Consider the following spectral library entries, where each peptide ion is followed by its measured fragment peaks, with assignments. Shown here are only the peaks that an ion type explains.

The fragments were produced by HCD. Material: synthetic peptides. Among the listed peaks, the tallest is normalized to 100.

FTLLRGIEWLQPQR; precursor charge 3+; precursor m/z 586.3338
m_z:120.081 rel_int:55 assignment:F immonium | m_z:159.092 rel_int:39 assignment:W immonium | m_z:175.119 rel_int:18 assignment:y(1) | m_z:187.144 rel_int:13 assignment:internal-TL-28 | m_z:200.619 rel_int:10 assignment:y(3)(2+) |
m_z:215.139 rel_int:4 assignment:internal-TL | m_z:221.129 rel_int:28 assignment:a(2) | m_z:226.119 rel_int:4 assignment:internal-QP | m_z:231.113 rel_int:8 assignment:b(2)-18 | m_z:242.150 rel_int:6 assignment:internal-LQ |
m_z:249.123 rel_int:15 assignment:b(2) | m_z:272.176 rel_int:5 assignment:internal-WL-28 | m_z:286.150 rel_int:3 assignment:y(2)-17 | m_z:288.135 rel_int:1 assignment:internal-EW-28 | m_z:298.119 rel_int:2 assignment:internal-EW-18 |
m_z:300.173 rel_int:2 assignment:internal-WL | m_z:303.177 rel_int:4 assignment:y(2) | m_z:316.128 rel_int:2 assignment:internal-EW | m_z:344.198 rel_int:5 assignment:b(3)-18 | m_z:382.220 rel_int:3 assignment:y(3)-18 |
m_z:383.204 rel_int:10 assignment:y(3)-17 | m_z:400.230 rel_int:100 assignment:y(3) | m_z:405.715 rel_int:3 assignment:y(6)-17(2+) | m_z:465.775 rel_int:2 assignment:b(8)(2+) | m_z:510.279 rel_int:11 assignment:y(4)-18 |
m_z:511.264 rel_int:15 assignment:y(4)-17 | m_z:528.289 rel_int:56 assignment:y(4) | m_z:549.813 rel_int:2 assignment:b(9)-18(2+) | m_z:558.815 rel_int:5 assignment:b(9)(2+) | m_z:606.346 rel_int:2 assignment:b(10)-18(2+) |
m_z:615.355 rel_int:3 assignment:b(10)(2+) | m_z:624.344 rel_int:2 assignment:y(5)-17 | m_z:631.395 rel_int:3 assignment:b(5) | m_z:641.373 rel_int:32 assignment:y(5) | m_z:641.854 rel_int:6 assignment:y(10)(2+) |
m_z:688.416 rel_int:4 assignment:b(6) | m_z:689.888 rel_int:2 assignment:y(11)-17(2+) | m_z:698.397 rel_int:24 assignment:y(11)(2+) | m_z:745.938 rel_int:4 assignment:y(12)-18(2+) | m_z:746.430 rel_int:7 assignment:y(12)-17(2+) |
m_z:754.939 rel_int:99 assignment:y(12)(2+) | m_z:773.504 rel_int:5 assignment:a(7) | m_z:796.459 rel_int:4 assignment:y(13)-18(2+) | m_z:796.951 rel_int:6 assignment:y(13)-17(2+) | m_z:801.499 rel_int:7 assignment:b(7) |
m_z:805.463 rel_int:48 assignment:y(13)(2+) | m_z:827.454 rel_int:17 assignment:y(6) | m_z:902.548 rel_int:5 assignment:a(8) | m_z:930.541 rel_int:44 assignment:b(8) | m_z:956.495 rel_int:5 assignment:y(7) |
m_z:1088.623 rel_int:3 assignment:a(9) | m_z:1116.622 rel_int:25 assignment:b(9) | m_z:1126.602 rel_int:2 assignment:y(9) | m_z:1201.704 rel_int:5 assignment:a(10) | m_z:1229.706 rel_int:9 assignment:b(10) |
m_z:1357.758 rel_int:3 assignment:b(11)
P(correct): 0.99

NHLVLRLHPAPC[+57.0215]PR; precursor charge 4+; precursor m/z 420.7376
m_z:110.072 rel_int:53 assignment:H immonium | m_z:112.086 rel_int:3 assignment:R-17 immonium | m_z:133.043 rel_int:2 assignment:C(cam) immonium | m_z:141.102 rel_int:16 assignment:internal-PA-28 | m_z:158.093 rel_int:4 assignment:y(1)-17 |
m_z:169.097 rel_int:5 assignment:internal-PA | m_z:175.119 rel_int:14 assignment:y(1) | m_z:223.156 rel_int:6 assignment:internal-HL-28 | m_z:224.115 rel_int:4 assignment:a(2) | m_z:230.096 rel_int:11 assignment:internal-PC[+57.0215]-28 |
m_z:235.083 rel_int:25 assignment:b(2)-17 | m_z:251.150 rel_int:6 assignment:internal-HL | m_z:252.109 rel_int:33 assignment:b(2) | m_z:255.145 rel_int:24 assignment:y(2)-17 | m_z:258.090 rel_int:15 assignment:internal-PC[+57.0215] |
m_z:265.131 rel_int:16 assignment:y(4)(2+) | m_z:272.172 rel_int:26 assignment:y(2) | m_z:348.164 rel_int:5 assignment:b(3)-17 | m_z:358.713 rel_int:6 assignment:b(6)-17(2+) | m_z:365.192 rel_int:11 assignment:b(3) |
m_z:367.226 rel_int:11 assignment:b(6)(2+) | m_z:369.260 rel_int:2 assignment:internal-VLR | m_z:415.178 rel_int:6 assignment:y(3)-17 | m_z:415.258 rel_int:3 assignment:b(7)-17(2+) | m_z:423.771 rel_int:5 assignment:b(7)(2+) |
m_z:432.202 rel_int:17 assignment:y(3) | m_z:447.235 rel_int:2 assignment:b(4)-17 | m_z:464.265 rel_int:3 assignment:b(4) | m_z:482.346 rel_int:6 assignment:internal-LVLR | m_z:483.788 rel_int:4 assignment:b(8)-17(2+) |
m_z:492.298 rel_int:9 assignment:b(8)(2+) | m_z:512.227 rel_int:5 assignment:y(4)-17 | m_z:520.336 rel_int:3 assignment:internal-LRLH | m_z:529.255 rel_int:100 assignment:y(4) | m_z:600.291 rel_int:11 assignment:y(5) |
m_z:658.375 rel_int:2 assignment:y(11)(2+) | m_z:697.344 rel_int:5 assignment:y(6) | m_z:716.420 rel_int:3 assignment:b(6)-17 | m_z:818.537 rel_int:5 assignment:a(7) | m_z:829.505 rel_int:3 assignment:b(7)-17 |
m_z:846.534 rel_int:6 assignment:b(7)
P(correct): 0.99

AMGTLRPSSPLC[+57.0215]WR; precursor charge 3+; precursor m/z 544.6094
m_z:159.091 rel_int:3 assignment:W immonium | m_z:175.090 rel_int:22 assignment:a(2) | m_z:175.119 rel_int:8 assignment:y(1) | m_z:187.143 rel_int:2 assignment:internal-TL-28 | m_z:197.127 rel_int:2 assignment:internal-TL-18 |
m_z:203.085 rel_int:4 assignment:b(2) | m_z:215.138 rel_int:3 assignment:internal-TL | m_z:366.187 rel_int:4 assignment:y(5)(2+) | m_z:521.224 rel_int:5 assignment:y(3) | m_z:579.801 rel_int:2 assignment:y(9)(2+) |
m_z:634.313 rel_int:3 assignment:y(4) | m_z:636.340 rel_int:8 assignment:y(10)(2+) | m_z:677.851 rel_int:7 assignment:y(11)-18(2+) | m_z:686.863 rel_int:8 assignment:y(11)(2+) | m_z:706.369 rel_int:14 assignment:y(12)-18(2+) |
m_z:715.372 rel_int:100 assignment:y(12)(2+) | m_z:731.357 rel_int:4 assignment:y(5) | m_z:780.893 rel_int:9 assignment:y(13)(2+) | m_z:873.465 rel_int:2 assignment:a(9) | m_z:901.445 rel_int:2 assignment:b(9) |
m_z:1002.483 rel_int:8 assignment:y(8)
P(correct): 0.99

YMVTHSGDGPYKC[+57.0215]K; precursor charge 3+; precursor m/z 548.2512
m_z:129.103 rel_int:19 assignment:y(1)-18 | m_z:130.086 rel_int:4 assignment:y(1)-17 | m_z:136.076 rel_int:34 assignment:Y immonium | m_z:147.113 rel_int:12 assignment:y(1) | m_z:233.129 rel_int:30 assignment:internal-PY-28 |
m_z:239.113 rel_int:3 assignment:internal-TH | m_z:261.125 rel_int:14 assignment:internal-PY | m_z:267.116 rel_int:48 assignment:a(2) | m_z:295.111 rel_int:23 assignment:b(2) | m_z:307.144 rel_int:6 assignment:y(2) |
m_z:348.179 rel_int:4 assignment:y(5)(2+) | m_z:376.692 rel_int:26 assignment:y(6)(2+) | m_z:394.179 rel_int:3 assignment:b(3) | m_z:397.145 rel_int:4 assignment:internal-HSGD | m_z:450.213 rel_int:5 assignment:y(12)(3+) |
m_z:450.549 rel_int:5 assignment:y(12)(3+)+i | m_z:493.896 rel_int:7 assignment:y(13)(3+) | m_z:506.236 rel_int:5 assignment:y(9)(2+) | m_z:542.243 rel_int:33 assignment:prec-18(3+) | m_z:542.572 rel_int:52 assignment:prec-17(3+) |
m_z:565.759 rel_int:5 assignment:y(10)-18(2+) | m_z:574.761 rel_int:21 assignment:y(10)(2+) | m_z:616.286 rel_int:4 assignment:y(11)-18(2+) | m_z:625.285 rel_int:34 assignment:y(11)(2+) | m_z:632.289 rel_int:3 assignment:b(5) |
m_z:665.817 rel_int:13 assignment:y(12)-18(2+) | m_z:674.819 rel_int:100 assignment:y(12)(2+) | m_z:695.346 rel_int:5 assignment:y(5) | m_z:731.828 rel_int:5 assignment:y(13)-17(2+) | m_z:740.339 rel_int:39 assignment:y(13)(2+) |
m_z:752.377 rel_int:8 assignment:y(6) | m_z:891.365 rel_int:8 assignment:b(8) | m_z:1011.452 rel_int:7 assignment:y(9)
P(correct): 0.99

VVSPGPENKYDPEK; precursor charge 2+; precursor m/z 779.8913
m_z:127.086 rel_int:4 assignment:internal-PG-28 | m_z:129.102 rel_int:16 assignment:y(1)-18 | m_z:130.086 rel_int:12 assignment:y(1)-17 | m_z:147.113 rel_int:24 assignment:y(1) | m_z:155.082 rel_int:10 assignment:internal-PG |
m_z:157.097 rel_int:11 assignment:internal-SP-28 | m_z:167.081 rel_int:3 assignment:internal-SP-18 | m_z:171.149 rel_int:50 assignment:a(2) | m_z:185.092 rel_int:10 assignment:internal-SP | m_z:187.107 rel_int:6 assignment:internal-VS |
m_z:199.109 rel_int:13 assignment:internal-PE-28 | m_z:199.144 rel_int:44 assignment:b(2) | m_z:213.086 rel_int:3 assignment:internal-DP | m_z:224.103 rel_int:4 assignment:internal-SPG-18 | m_z:227.102 rel_int:31 assignment:internal-PE |
m_z:242.113 rel_int:7 assignment:internal-SPG | m_z:243.144 rel_int:5 assignment:internal-NK | m_z:258.145 rel_int:13 assignment:y(2)-18 | m_z:276.156 rel_int:11 assignment:y(2) | m_z:284.125 rel_int:4 assignment:internal-GPE |
m_z:286.176 rel_int:9 assignment:b(3) | m_z:341.145 rel_int:6 assignment:internal-PEN | m_z:355.198 rel_int:5 assignment:y(3)-18 | m_z:373.208 rel_int:100 assignment:y(3) | m_z:381.178 rel_int:12 assignment:internal-PGPE |
m_z:398.164 rel_int:3 assignment:internal-GPEN | m_z:407.191 rel_int:3 assignment:internal-KYD | m_z:469.240 rel_int:7 assignment:internal-PENK | m_z:488.233 rel_int:10 assignment:y(4) | m_z:495.218 rel_int:5 assignment:internal-PGPEN |
m_z:521.236 rel_int:8 assignment:internal-NKYD | m_z:560.268 rel_int:14 assignment:y(9)(2+) | m_z:588.780 rel_int:16 assignment:y(10)(2+) | m_z:623.319 rel_int:12 assignment:internal-PGPENK | m_z:633.283 rel_int:3 assignment:y(5)-18 |
m_z:637.307 rel_int:29 assignment:y(11)(2+) | m_z:651.301 rel_int:9 assignment:y(5) | m_z:672.314 rel_int:4 assignment:y(12)-17(2+) | m_z:680.823 rel_int:9 assignment:y(12)(2+) | m_z:747.331 rel_int:20 assignment:internal-PENKYD |
m_z:761.378 rel_int:2 assignment:y(6)-18 | m_z:875.431 rel_int:3 assignment:y(7)-18 | m_z:893.435 rel_int:11 assignment:y(7) | m_z:1022.483 rel_int:3 assignment:y(8) | m_z:1119.529 rel_int:13 assignment:y(9) |
m_z:1176.552 rel_int:21 assignment:y(10) | m_z:1186.579 rel_int:4 assignment:b(11) | m_z:1273.609 rel_int:15 assignment:y(11) | m_z:1360.633 rel_int:6 assignment:y(12)
P(correct): 0.99